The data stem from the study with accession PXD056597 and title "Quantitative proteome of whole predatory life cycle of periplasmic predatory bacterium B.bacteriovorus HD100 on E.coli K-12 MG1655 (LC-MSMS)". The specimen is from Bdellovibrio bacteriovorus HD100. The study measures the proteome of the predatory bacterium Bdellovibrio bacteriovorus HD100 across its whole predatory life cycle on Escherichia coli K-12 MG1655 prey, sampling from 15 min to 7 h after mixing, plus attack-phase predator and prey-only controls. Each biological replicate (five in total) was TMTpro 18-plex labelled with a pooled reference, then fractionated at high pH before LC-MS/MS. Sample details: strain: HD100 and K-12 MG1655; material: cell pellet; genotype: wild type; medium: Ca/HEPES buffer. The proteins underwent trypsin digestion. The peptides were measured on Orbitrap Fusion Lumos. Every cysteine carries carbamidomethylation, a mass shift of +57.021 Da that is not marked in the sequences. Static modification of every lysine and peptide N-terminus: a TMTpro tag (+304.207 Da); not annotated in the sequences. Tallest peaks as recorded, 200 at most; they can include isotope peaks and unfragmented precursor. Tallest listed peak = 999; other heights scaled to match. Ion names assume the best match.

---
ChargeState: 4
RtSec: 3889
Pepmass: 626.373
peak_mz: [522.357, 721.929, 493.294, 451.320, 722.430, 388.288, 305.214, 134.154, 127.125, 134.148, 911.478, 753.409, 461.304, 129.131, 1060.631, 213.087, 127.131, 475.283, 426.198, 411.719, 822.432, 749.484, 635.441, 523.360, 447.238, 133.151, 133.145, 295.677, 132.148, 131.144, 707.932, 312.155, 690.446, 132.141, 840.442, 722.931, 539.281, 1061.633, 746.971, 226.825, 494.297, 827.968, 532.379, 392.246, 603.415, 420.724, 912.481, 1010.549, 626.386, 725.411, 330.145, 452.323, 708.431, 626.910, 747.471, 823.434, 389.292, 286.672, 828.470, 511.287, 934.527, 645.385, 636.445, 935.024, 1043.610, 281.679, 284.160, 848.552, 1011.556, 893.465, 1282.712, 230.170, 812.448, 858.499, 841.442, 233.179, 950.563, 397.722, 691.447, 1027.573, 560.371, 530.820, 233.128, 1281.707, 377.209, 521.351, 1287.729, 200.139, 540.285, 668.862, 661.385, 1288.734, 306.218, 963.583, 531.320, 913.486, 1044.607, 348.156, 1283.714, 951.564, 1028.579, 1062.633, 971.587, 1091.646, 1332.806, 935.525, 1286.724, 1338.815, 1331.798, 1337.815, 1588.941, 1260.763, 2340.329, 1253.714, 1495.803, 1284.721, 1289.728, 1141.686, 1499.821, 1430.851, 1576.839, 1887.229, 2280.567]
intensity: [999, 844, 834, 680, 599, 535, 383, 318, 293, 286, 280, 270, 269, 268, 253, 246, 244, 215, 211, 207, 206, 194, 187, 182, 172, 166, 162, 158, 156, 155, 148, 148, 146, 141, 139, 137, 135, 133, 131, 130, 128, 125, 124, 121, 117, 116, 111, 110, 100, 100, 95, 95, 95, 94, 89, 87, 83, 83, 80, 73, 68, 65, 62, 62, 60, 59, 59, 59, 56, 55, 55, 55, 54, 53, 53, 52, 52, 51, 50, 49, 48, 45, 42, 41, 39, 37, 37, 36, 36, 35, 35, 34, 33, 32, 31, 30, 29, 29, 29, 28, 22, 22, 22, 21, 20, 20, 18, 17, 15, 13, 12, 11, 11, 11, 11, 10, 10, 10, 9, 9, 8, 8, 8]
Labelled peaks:
451.320: y1 +K
522.357: y2 +A
635.441: y3 +L
749.484: y4 +N
848.552: y5 +V
963.583: y6 +D
1060.631: y7 +P
530.820: y7²⁺
746.971: y8²⁺ +K
392.246: b1 +S
493.294: b2 +T
753.409: b4 +PY
840.442: b5 +S
911.478: b6 +A
1010.549: b7 +V
721.929: b8²⁺ +K
827.968: b10²⁺ +PD
934.527: b12²⁺ +VN
1043.610: y7-NH3
475.283: b2-H2O
822.432: b5-H2O
893.465: b6-H2O
725.411: a4
812.448: a5
213.087: int. PD
312.155: int. PDV
330.145: int. PYS-H2O
348.156: int. PYS
426.198: int. PDVN
532.379: int. VK
539.281: int. PDVNL
603.415: int. AVK
645.385: int. KPD
690.446: int. SAVK
950.563: int. PYSAVK
305.214: cleaved tag
127.125: reporter
127.131: reporter
129.131: reporter
131.144: reporter
132.141: reporter
132.148: reporter
133.145: reporter
133.151: reporter
134.148: reporter
134.154: reporter
306.218: cleaved tag isotope
452.323: y1 isotope
494.297: b2 isotope
523.360: y2 isotope
531.320: y7²⁺ isotope
540.285: int. PDVNL isotope
636.445: y3 isotope
691.447: int. SAVK isotope
722.430: b8²⁺ isotope
722.931: b8²⁺ 2nd isotope
747.471: y8²⁺ isotope
823.434: b5-H2O isotope
828.470: b10²⁺ isotope
841.442: b5 isotope
912.481: b6 isotope
913.486: b6 2nd isotope
935.024: b12²⁺ isotope
935.525: b12²⁺ 2nd isotope
951.564: int. PYSAVK isotope
1011.556: b7 isotope
1044.607: y7-NH3 isotope
1061.633: y7 isotope
1062.633: y7 2nd isotope
Match: STPYSAVKPDVNLAK - 99%
PTMs: only the fixed ones
Chemical formula: C95[13C]21H191N21[15N]6O32
Calculated monoisotopic mass: 2501.4675 Da
Bond coverage: 13 of 14
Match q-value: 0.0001
Protein's organism: Bdellovibrio bacteriovorus
Neutral mass: 2501.463 Da
Residues whose order the peaks leave open: P3-Y4